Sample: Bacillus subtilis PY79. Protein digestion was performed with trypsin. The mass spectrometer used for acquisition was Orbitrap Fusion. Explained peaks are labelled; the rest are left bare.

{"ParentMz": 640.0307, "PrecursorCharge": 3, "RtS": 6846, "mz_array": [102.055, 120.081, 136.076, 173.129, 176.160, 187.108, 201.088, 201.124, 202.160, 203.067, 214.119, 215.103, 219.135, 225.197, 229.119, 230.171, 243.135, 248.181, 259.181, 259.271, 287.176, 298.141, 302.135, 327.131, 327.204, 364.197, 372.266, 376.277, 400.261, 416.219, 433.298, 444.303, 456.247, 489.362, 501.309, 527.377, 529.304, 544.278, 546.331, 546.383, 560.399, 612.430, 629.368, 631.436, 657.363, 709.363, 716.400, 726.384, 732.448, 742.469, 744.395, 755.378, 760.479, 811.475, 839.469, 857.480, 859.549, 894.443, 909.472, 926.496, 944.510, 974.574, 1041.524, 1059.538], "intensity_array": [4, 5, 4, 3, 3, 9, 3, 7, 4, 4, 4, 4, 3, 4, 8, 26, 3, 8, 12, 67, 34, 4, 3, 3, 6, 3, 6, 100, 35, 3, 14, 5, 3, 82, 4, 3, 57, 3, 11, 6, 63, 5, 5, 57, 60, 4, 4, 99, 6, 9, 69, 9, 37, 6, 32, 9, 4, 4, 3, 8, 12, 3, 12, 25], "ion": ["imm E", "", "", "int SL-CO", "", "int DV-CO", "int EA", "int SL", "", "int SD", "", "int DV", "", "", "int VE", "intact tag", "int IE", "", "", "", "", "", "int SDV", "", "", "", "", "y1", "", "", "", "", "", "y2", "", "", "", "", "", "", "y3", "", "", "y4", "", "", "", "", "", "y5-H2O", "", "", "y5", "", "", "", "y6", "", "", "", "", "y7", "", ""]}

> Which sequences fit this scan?
[TMT6plex]-GIEQSLSDVEAALK[TMT6plex], confident, 99%

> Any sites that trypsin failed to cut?
The peptide contains none.

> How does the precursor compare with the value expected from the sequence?
The theoretical value, m/z 640.0348, yields a relative error of -6.3 ppm.

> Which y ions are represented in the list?
y1, y2, y3, y4, y5, y6 and y7.